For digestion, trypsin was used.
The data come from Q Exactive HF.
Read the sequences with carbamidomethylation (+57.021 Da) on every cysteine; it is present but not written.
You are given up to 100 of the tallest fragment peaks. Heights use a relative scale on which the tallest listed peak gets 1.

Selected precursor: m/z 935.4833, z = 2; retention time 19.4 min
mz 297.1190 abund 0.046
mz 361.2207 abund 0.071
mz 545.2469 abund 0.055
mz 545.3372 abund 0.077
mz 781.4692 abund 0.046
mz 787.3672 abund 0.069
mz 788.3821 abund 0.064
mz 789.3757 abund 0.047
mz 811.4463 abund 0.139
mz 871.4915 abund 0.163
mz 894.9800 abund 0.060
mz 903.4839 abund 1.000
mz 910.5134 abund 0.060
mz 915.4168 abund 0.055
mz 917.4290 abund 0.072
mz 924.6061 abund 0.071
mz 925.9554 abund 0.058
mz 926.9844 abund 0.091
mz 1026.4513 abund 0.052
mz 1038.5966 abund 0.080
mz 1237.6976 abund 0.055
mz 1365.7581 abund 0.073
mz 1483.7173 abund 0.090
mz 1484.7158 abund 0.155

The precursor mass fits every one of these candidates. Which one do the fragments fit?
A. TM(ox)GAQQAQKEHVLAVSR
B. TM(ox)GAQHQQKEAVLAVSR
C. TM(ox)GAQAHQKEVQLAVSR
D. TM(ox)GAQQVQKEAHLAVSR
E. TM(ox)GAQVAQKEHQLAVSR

The answer is A.

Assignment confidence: very high
Annotation:
361.2207	y3
545.2469	b10^2
545.3372	y5
781.4692	y7
811.4463	y15^2
903.4839	parent-CH4SO^2
910.5134	y8
926.9844	parent-NH3^2
1038.5966	y9
1237.6976	y11
1365.7581	y12